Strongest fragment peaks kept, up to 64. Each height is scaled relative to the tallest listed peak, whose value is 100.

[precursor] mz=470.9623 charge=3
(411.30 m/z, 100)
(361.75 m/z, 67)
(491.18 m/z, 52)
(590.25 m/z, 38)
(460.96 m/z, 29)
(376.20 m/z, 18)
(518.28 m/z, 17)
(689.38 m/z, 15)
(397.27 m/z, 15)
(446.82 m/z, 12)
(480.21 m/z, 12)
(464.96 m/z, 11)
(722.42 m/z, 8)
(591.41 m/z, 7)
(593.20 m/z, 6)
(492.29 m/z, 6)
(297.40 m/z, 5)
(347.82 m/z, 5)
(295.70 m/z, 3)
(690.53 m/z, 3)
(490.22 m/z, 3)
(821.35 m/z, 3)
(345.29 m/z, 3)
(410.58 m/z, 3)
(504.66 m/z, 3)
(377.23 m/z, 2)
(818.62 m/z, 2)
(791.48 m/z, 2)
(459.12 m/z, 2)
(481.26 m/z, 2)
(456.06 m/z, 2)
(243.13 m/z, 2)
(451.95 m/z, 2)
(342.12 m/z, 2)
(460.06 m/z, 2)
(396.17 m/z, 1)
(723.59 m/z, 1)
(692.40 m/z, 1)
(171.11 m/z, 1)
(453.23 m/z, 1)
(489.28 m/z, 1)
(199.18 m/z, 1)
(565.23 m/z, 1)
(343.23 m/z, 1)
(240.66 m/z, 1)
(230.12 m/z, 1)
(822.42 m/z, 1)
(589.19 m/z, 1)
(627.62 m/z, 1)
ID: [+229.1629]-IHIEVVDK[+229.1629] - low; alternatively [+229.1629]-IHLEVVDK[+229.1629] - low
Ions assigned for the leading candidate:
y3(2+) 295.70
y4(2+) 345.29
b4(2+) 361.75
y1 376.20
y1 iso1 377.23
b5(2+) 411.30
b6(2+) 460.96
precursor-H2O(3+) 464.96
b2 480.21
b2 iso1 481.26
y2 491.18
y2 iso1 492.29
b7(2+) 518.28
y3 590.25
y3 iso1 591.41
b3 593.20
y4 689.38
y4 iso1 690.53
b4 722.42
b4 iso1 723.59
b5 821.35
b5 iso1 822.42

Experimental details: Species listed for the study: Homo sapiens and Mus musculus. Recorded for this sample: material: hippocampus; tmt channels: Ubqln2 knockout and wild type littermates mixed; method: TMT10-plex SPS-MS3, Orbitrap Fusion; fraction: 9. enzyme=trypsin. Fragmentation mode: CID. Expect fragment mass errors of up to 0.5 m/z.